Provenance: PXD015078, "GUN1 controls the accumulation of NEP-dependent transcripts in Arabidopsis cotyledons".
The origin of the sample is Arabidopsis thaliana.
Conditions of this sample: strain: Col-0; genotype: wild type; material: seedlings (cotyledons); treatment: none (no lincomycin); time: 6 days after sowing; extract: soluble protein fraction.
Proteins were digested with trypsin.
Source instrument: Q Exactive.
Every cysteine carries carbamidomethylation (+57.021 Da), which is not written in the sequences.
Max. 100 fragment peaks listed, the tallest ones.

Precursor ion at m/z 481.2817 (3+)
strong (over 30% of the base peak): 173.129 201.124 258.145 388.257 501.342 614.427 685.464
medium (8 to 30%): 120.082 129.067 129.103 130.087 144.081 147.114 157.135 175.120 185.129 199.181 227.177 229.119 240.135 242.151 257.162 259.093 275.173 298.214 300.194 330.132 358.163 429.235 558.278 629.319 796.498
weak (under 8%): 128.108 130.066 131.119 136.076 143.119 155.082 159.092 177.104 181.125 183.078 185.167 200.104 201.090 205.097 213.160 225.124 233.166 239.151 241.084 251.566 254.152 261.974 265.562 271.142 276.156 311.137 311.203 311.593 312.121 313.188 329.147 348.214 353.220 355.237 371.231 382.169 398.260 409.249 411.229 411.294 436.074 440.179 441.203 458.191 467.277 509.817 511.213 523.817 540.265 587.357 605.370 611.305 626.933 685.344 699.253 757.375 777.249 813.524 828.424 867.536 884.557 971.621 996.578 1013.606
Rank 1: SLVEEAQALILQK
Chance of being right: 99%
Elemental formula: C64H112N16O21
Mass error: +3.1 ppm
Backbone bonds with an ion: 11 of 12
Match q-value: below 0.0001
Stretches of unproven order: S1-L2
Annotated peaks: a2 at 173.129, b2 at 201.124, y3 at 388.257, y4 at 501.342, y6 at 685.464, y2-NH3 at 258.145, y5 at 614.427, y1 at 147.114, int VE at 229.119, y2 at 275.173, y2-H2O at 257.162, int LQ at 242.151, y1-H2O at 129.103, int LI-CO at 199.181, int ALI at 298.214, int LI at 227.177, int VEE at 358.163, b5 at 558.278, y1-NH3 at 130.087, int EE at 259.093, b3 at 300.194, y7-NH3 at 796.498, int AL-CO at 157.135, b6 at 629.319, int AL at 185.129, int EEA at 330.132, b4 at 429.235, b5-H2O at 540.265, int EE-H2O at 241.084, y8 at 884.557, b6-H2O at 611.305, int AQ at 200.104, y9 at 1013.606, int EAQ-H2O at 311.137, int EEA-H2O at 312.121, int ILQ at 355.237, int EAQ at 329.147, int EA at 201.090, int EA-H2O at 183.078, b4-H2O at 411.229, y7 at 813.524, y9-NH3 at 996.578, b7 at 757.375, int QAL at 313.188, int AQA at 271.142, b8 at 828.424, y3-NH3 at 371.231, y8-NH3 at 867.536, int LV-CO at 185.167, int EEAQ at 458.191, int LV at 213.160